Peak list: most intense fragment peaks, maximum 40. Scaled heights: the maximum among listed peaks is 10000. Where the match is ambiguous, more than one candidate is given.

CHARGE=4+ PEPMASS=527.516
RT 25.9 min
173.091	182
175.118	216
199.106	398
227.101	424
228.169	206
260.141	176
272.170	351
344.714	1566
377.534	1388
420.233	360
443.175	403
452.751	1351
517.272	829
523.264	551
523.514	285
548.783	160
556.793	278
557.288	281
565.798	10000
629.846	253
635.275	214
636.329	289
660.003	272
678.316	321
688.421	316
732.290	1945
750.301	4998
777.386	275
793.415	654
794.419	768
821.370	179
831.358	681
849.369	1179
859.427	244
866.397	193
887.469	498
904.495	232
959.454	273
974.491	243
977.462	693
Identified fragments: {"175.118": "y1 +R", "272.170": "y2 +P", "688.421": "y5 +FIR", "344.714": "y5++", "904.495": "y7 +TD", "452.751": "y7++", "517.272": "y8++ +E", "565.798": "y9++ +P", "377.534": "y9+++", "629.846": "y10++ +K", "420.233": "y10+++", "636.329": "y15+++", "660.003": "y16+++ +A", "635.275": "b5", "750.301": "b6 +D", "849.369": "b7 +V", "977.462": "b8 +K", "887.469": "y7-NH3", "556.793": "y9-H2O++", "557.288": "y9-NH3++", "732.290": "b6-H2O", "831.358": "b7-H2O", "959.454": "b8-H2O", "173.091": "a2", "821.370": "a7", "523.264": "precursor-NH3++++", "199.106": "int PE-CO", "227.101": "int PE", "228.169": "int VK", "443.175": "int PETD", "523.514": "precursor-NH3++++ 13C"}
Interpretation: EAYRDDVKPETDFIRPR (99%)
PTMs: none
Elemental formula: C92H143N27O30
Calculated mass: 2106.0494 Da
Share of listed intensity explained: 91%
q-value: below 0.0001
Precursor neutral mass: 2106.035 Da
Order not shown by the fragments: Y3-D5, T11-D12, F13-R15

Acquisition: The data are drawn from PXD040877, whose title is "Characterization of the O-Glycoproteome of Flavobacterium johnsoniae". Organism: Flavobacterium johnsoniae UW101. Conditions of this sample: strain: UW101; material: soluble fraction; extract: SDS-PAGE gel bands, trypsin digest. The peptides result from digestion with trypsin. The peptides were measured on Orbitrap Fusion Lumos.